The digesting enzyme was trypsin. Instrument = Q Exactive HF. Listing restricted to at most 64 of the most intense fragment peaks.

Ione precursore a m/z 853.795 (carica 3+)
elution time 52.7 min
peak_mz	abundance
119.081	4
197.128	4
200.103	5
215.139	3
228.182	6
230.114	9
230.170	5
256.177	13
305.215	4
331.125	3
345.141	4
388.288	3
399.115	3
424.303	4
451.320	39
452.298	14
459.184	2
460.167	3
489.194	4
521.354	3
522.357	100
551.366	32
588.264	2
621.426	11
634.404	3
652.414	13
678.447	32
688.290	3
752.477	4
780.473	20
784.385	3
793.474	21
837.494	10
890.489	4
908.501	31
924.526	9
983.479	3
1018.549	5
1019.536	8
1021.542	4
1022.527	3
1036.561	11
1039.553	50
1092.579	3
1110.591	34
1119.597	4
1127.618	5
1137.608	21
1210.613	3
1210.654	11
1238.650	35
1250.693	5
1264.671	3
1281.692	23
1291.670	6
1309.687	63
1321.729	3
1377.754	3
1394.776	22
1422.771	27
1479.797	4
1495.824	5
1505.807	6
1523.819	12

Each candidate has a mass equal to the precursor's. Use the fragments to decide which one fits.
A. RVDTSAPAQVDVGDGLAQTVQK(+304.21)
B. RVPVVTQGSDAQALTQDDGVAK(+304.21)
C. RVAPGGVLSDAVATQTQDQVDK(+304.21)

B fits best. Matched b and y ions by option: 3 for A, 23 for B and 9 for C.

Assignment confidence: near certain
Peaks accounted for: 197.128 (internal-VP), 200.103 (internal-AQ), 215.139 (internal-LT), 228.182 (a2), 230.114 (internal-TQ), 256.177 (b2), 305.215 (whole tag), 331.125 (internal-GSDA), 345.141 (internal-TQD), 424.303 (a4), 451.320 (y1), 452.298 (b4), 460.167 (internal-TQDD), 522.357 (y2), 551.366 (b5), 621.426 (y3), 634.404 (b6-H2O), 652.414 (b6), 678.447 (y4), 752.477 (a7), 780.473 (b7), 793.474 (y5), 837.494 (b8), 890.489 (y6-H2O), 908.501 (y6), 924.526 (b9), 1018.549 (y7-H2O), 1019.536 (y7-NH3), 1021.542 (b10-H2O), 1022.527 (b10-NH3), 1036.561 (y7), 1039.553 (b10), 1092.579 (b11-H2O), 1110.591 (b11), 1119.597 (y8-H2O), 1137.608 (y8), 1210.654 (a12), 1238.650 (b12), 1250.693 (y9), 1281.692 (a13), 1291.670 (b13-H2O), 1309.687 (b13), 1321.729 (y10), 1394.776 (a14), 1422.771 (b14), 1495.824 (a15), 1505.807 (b15-H2O), 1523.819 (b15)